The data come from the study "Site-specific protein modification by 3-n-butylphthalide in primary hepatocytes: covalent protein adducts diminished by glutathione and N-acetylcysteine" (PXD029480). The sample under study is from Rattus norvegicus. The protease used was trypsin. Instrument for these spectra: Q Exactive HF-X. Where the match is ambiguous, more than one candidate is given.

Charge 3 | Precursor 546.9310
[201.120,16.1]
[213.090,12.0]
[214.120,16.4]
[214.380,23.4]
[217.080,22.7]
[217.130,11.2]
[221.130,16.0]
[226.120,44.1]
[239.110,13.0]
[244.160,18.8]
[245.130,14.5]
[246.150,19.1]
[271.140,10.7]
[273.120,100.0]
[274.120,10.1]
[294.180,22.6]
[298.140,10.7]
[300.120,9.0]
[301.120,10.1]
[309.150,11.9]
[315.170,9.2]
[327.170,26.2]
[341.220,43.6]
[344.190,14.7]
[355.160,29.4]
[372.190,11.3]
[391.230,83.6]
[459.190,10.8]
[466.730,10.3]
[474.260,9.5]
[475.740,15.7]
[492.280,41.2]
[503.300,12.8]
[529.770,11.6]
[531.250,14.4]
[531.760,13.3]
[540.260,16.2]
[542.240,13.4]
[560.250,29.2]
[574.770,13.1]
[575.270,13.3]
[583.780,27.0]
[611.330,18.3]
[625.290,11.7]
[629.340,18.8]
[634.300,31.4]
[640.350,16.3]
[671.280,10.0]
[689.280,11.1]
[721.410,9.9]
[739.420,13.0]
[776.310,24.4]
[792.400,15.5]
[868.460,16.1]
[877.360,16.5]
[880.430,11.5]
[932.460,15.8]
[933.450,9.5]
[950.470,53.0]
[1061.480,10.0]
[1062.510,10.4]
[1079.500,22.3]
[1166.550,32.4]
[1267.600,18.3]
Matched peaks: no assignments
Top candidate: no peptide assigned
Observed mass: 1637.771 Da